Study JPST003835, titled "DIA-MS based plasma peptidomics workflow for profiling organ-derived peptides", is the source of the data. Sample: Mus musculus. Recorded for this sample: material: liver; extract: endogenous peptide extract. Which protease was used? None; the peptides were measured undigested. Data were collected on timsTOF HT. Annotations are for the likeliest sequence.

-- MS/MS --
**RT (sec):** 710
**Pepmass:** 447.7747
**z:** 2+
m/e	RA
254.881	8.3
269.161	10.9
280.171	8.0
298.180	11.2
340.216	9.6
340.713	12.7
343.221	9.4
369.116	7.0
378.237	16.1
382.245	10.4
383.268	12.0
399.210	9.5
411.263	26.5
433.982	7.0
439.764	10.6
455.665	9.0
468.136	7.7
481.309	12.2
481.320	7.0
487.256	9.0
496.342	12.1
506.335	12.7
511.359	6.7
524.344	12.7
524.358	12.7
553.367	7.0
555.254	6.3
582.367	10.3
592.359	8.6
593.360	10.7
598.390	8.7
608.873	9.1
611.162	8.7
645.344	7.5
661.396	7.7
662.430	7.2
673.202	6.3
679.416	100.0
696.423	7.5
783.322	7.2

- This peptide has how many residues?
  A total of 8 residues.

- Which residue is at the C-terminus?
  H = histidine.

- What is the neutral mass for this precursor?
  Multiplying (m/z − 1.00728) by 2 gives a neutral mass of 893.535 Da.

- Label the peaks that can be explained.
  269.161 → y2
382.245 → y3
481.309 → y4
582.367 → y5
679.416 → y6
340.216 → y6^2
661.396 → y6-18
411.263 → internal PTVI
524.344 → internal PTVIL

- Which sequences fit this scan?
  SKPTVILH - secure, 99%

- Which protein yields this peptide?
  Cytochrome P450 2C29 (Cyp2c29, Q64458), residues 71 to 78.

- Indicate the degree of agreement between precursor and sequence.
  By calculation the m/z is 447.7740, which means an error of +1.6 ppm.

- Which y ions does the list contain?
  y2, y3, y4, y5 and y6.